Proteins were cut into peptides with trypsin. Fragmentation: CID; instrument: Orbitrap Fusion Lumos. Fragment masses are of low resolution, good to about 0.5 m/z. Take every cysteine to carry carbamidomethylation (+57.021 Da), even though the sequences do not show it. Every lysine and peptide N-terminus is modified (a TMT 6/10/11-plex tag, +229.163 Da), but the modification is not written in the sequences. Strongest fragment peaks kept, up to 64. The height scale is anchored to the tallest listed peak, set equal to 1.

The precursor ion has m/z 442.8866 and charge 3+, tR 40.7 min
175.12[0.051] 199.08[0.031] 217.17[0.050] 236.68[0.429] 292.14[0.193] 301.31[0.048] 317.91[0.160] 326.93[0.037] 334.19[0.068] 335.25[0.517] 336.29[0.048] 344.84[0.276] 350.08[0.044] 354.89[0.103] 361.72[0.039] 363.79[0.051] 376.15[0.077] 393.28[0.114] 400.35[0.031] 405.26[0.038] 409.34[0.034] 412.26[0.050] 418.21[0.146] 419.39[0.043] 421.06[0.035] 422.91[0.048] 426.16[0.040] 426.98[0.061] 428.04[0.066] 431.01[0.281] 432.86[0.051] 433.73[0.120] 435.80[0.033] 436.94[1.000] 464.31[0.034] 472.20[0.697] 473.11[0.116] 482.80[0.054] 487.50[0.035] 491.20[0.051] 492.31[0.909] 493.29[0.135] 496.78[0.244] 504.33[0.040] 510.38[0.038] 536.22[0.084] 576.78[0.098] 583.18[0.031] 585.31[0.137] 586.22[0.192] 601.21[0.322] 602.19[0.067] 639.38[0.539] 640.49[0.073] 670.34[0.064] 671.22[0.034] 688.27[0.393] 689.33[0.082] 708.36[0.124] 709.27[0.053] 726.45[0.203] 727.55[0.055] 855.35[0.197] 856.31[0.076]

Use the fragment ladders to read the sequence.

The uncharged mass of the precursor at m/z 442.8866 (3+) is 1325.638 Da.

The y-ion series, read from the C-terminus, with a start of 19.018 (water plus a proton):
y1 175.12: +156.10 = R
y2 335.25: +160.13 = C(+57.02)
y3 472.20: +136.95 = H
y4 601.21: +129.01 = E
y5 688.27: +87.06 = S
Remainder from the last y ion to MH+: 638.38 = a stretch of undetermined residues

Start at 1.007 (a proton) and follow the b series from the N-terminus:
b1 393.28: +392.27 = Y with the terminal +229.16
b2 492.31: +99.03 = V
b3 639.38: +147.07 = F
b4 726.45: +87.07 = S
b5 855.35: +128.90 = E
What remains between the final b ion and the whole peptide (MH+, less water)? 453.28 = a stretch of undetermined residues

The match is YVFSEHCR (calculated mass 1325.639 Da).

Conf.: 0.99
Annotated peaks:
m/z 175.12: y1+
m/z 236.68: y3++
m/z 292.14: y4-H2O++
m/z 301.31: y4++
m/z 335.25: y2+
m/z 344.84: y5++
m/z 354.89: b4-H2O++
m/z 363.79: b4++
m/z 393.28: b1+
m/z 418.21: y6++
m/z 436.94: precursor-H2O+++
m/z 464.31: a2+
m/z 472.20: y3+
m/z 473.11: y3+ isotope
m/z 492.31: b2+
m/z 493.29: b2+ isotope
m/z 496.78: b6++
m/z 576.78: b7++
m/z 601.21: y4+
m/z 602.19: y4+ isotope
m/z 639.38: b3+
m/z 640.49: b3+ isotope
m/z 688.27: y5+
m/z 689.33: y5+ isotope
m/z 708.36: b4-H2O+
m/z 709.27: b4-H2O+ isotope
m/z 726.45: b4+
m/z 727.55: b4+ isotope
m/z 855.35: b5+
m/z 856.31: b5+ isotope